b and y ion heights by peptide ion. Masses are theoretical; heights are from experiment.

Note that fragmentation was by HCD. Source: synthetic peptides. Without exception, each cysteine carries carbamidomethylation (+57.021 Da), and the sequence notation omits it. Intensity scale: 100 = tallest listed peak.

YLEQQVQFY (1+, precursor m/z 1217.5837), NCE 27
182.081 10 [y1]
277.155 30 [b2]
329.150 10 [y2]
406.197 34 [b3]
457.208 13 [y3]
534.256 47 [b4]
556.277 3 [y4]
662.314 96 [b5]
684.335 6 [y5]
761.383 100 [b6]
812.394 5 [y6]
889.441 37 [b7]
1036.510 29 [b8]

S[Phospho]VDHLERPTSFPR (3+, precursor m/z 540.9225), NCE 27
175.119 4 [y1]
272.172 4 [y2]
352.690 9 [y6(2+)]
430.741 20 [y7(2+)]
459.197 6 [b7(2+)]
495.262 58 [y8(2+)]
506.272 13 [y4]
519.160 6 [b4]
551.804 67 [y9(2+)]
607.320 4 [y5]
620.333 100 [y10(2+)]
677.847 84 [y11(2+)]
704.373 29 [y6]

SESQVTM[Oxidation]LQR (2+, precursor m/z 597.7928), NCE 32
175.119 19 [y1]
217.082 60 [b2]
303.178 15 [y2]
304.114 9 [b3]
332.676 3 [y5(2+)]
382.210 2 [y6(2+)]
416.262 16 [y3]
432.173 8 [b4]
489.755 4 [y8(2+)]
531.241 6 [b5]
563.297 17 [y4]
632.289 1 [b6]
664.345 100 [y5]
763.413 67 [y6]
891.472 14 [y7]
978.504 38 [y8]

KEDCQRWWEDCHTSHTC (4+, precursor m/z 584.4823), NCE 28
179.048 100 [y1]
258.145 1 [b2]
280.096 44 [y2]
371.650 9 [y6(2+)]
373.172 5 [b3]
409.185 3 [b6(2+)]
417.155 3 [y3]
451.666 43 [y7(2+)]
504.187 4 [y4]
509.179 2 [y8(2+)]
577.565 5 [b12(3+)]
595.264 4 [b8(2+)]
605.235 17 [y5]
611.247 3 [b13(3+)]
640.258 3 [b14(3+)]
654.919 5 [y14(3+)]
659.785 4 [b9(2+)]
666.740 2 [y10(2+)]
685.944 4 [b15(3+)]
693.261 12 [y15(3+)]
717.299 49 [b10(2+)]
719.627 6 [b16(3+)]
736.276 20 [y16(3+)]
742.294 4 [y6]
797.314 5 [b11(2+)]
865.844 2 [b12(2+)]
916.367 2 [b13(2+)]
959.883 4 [b14(2+)]

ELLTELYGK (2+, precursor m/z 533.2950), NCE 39
147.113 27 [y1]
204.134 82 [y2]
243.134 41 [b2]
367.198 100 [y3]
457.266 10 [b4]
480.282 43 [y4]
609.324 30 [y5]
710.372 57 [y6]
823.456 21 [y7]